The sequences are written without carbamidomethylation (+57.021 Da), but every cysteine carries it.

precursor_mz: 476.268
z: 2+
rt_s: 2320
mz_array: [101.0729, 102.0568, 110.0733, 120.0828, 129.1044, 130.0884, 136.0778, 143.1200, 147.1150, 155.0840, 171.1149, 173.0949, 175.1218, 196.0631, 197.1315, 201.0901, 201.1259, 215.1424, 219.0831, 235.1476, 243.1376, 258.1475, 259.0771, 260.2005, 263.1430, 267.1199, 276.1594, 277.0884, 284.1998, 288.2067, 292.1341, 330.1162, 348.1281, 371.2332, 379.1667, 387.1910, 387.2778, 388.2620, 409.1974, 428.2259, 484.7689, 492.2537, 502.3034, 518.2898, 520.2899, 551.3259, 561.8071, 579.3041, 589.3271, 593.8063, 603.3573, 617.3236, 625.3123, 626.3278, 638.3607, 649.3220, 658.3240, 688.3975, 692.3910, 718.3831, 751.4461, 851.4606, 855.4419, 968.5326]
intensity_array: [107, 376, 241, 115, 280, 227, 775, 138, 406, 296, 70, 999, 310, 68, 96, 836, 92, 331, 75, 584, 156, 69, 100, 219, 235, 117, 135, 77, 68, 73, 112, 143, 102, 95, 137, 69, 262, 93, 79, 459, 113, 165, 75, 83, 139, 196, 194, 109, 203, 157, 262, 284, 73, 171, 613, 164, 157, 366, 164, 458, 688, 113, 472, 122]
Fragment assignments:
147.1150  y1+ +K
260.2005  y2+ +L
388.2620  y3+ +Q
551.3259  y4+ +Y
638.3607  y5+ +S
751.4461  y6+ +L
201.0901  b2+ +AE
129.1044  y1-H2O+
130.0884  y1-NH3+
371.2332  y3-NH3+
173.0949  a2+
379.1667  internal-SYQ
492.2537  internal-LSYQ
101.0729  Q immonium
102.0568  E immonium
136.0778  Y immonium
Sequences that fit: {"AELSYQLK": "99%"}
Modifications: none | Elemental formula: C43H70N10O14 | Calculated monoisotopic mass: 950.5073 Da | Bond coverage: 6 of 7 | Neutral mass: 950.521 Da
Likely interfering peptide: IEM(+15.99)ALHDTDVLR [z=3] - y1+ 175.1218, b2+ 243.1376, y2+ 288.2067, y3+ 387.2778, y4+ 502.3034, y5+ 603.3573, y6+ 718.3831, y7+ 855.4419, y8+ 968.5326

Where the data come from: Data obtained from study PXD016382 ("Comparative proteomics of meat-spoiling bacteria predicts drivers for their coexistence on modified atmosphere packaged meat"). The sample: material: bacterial cells; medium: meat simulation medium; time: exponential growth phase. Digested with trypsin. For these measurements the instrument was Q Exactive HF-X and fragmentation was done by HCD.